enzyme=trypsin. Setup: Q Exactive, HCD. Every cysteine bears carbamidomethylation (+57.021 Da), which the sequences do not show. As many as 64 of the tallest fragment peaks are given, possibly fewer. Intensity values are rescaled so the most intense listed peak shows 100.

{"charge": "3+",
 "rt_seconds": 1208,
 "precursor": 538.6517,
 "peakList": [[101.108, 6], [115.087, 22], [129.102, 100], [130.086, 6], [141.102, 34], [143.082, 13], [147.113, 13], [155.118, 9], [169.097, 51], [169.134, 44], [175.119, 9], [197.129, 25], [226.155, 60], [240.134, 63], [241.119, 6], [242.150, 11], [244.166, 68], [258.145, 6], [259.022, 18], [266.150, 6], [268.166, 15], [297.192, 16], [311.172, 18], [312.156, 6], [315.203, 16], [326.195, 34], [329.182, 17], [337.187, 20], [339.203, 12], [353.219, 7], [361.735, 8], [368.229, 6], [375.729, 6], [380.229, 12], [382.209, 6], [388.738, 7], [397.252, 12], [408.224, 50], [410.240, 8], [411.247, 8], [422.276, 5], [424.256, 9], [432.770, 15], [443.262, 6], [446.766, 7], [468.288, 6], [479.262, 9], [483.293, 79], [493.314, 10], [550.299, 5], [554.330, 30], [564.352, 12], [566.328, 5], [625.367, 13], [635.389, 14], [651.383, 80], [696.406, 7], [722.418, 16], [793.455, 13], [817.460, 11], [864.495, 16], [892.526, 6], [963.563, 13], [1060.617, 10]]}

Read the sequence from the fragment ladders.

For the precursor at m/z 538.6517 in charge state 3+, the neutral mass is 1612.933 Da.

From the C-terminus, the y series, with water plus one proton (19.018) as its origin:
y1 147.113: +128.095 = K
y2 244.166: +97.053 = P
y3 315.203: +71.037 = A
y5 483.293: +168.090 = a gap that could be A + P
y(n) 722.418: +239.125 = a gap that this step does not resolve
y(n) 793.455: +71.037 = A
y(n) 864.495: +71.040 = A
Subtract the last y ion from the whole peptide (MH+): 749.45 = a gap that this step does not resolve

For the b series, read from the N-terminus and start from a proton (1.007):
b2 258.145: +257.138 = a gap that could be E + K, or R + T
b3 329.182: +71.037 = A
b5 554.330: +225.148 = a gap that could be K + P
b6 651.383: +97.053 = P
b(n) 892.526: +241.143 = a gap that could be L/I + Q
b(n) 963.563: +71.037 = A
b(n) 1060.617: +97.054 = P

From b 651.383, y 864.495 and the neutral mass: 99.07 = V
From b 1060.617, y 483.293 and the neutral mass: 71.04 = A

Putting the steps together: <257.138>A<225.148>PVAAAPA<168.090>APK. This is not a full sequence.

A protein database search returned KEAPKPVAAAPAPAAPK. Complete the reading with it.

- KE: calculated 257.138, observed 257.138
- PK: calculated 225.148, observed 225.148
- PA: calculated 168.090, observed 168.090
Whole peptide: calculated 1612.930 Da, measured 1612.933.

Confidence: 99%
Annotation: a(1) (101.108), int AA-CO (115.087), y(1)-H2O (129.102), y(1)-NH3 (130.086), int AP-CO (141.102), int AA (143.082), y(1) (147.113), int AP (169.097), int PV-CO (169.134), int PV (197.129), y(2)-H2O (226.155), b(2)-H2O (240.134), b(2)-NH3 (241.119), y(5)++ (242.150), y(2) (244.166), b(2) (258.145), int PAP (266.150), int PVA (268.166), y(3)-H2O (297.192), b(3)-H2O (311.172), b(3)-NH3 (312.156), y(3) (315.203), b(6)++ (326.195), b(3) (329.182), int APAP (337.187), int PVAA (339.203), y(4)-H2O (368.229), b(7)++ (375.729), b(4)-H2O (408.224), int PVAAA (410.240), b(8)++ (411.247), int PKPV (422.276), b(9)++ (446.766), y(5) (483.293), int PKPVA (493.314), b(5) (554.330), int PKPVAA (564.352), b(12)++ (566.328), b(6) (651.383), y(8) (722.418), y(9) (793.455), y(10) (864.495), b(9) (892.526), b(10) (963.563), b(11) (1060.617)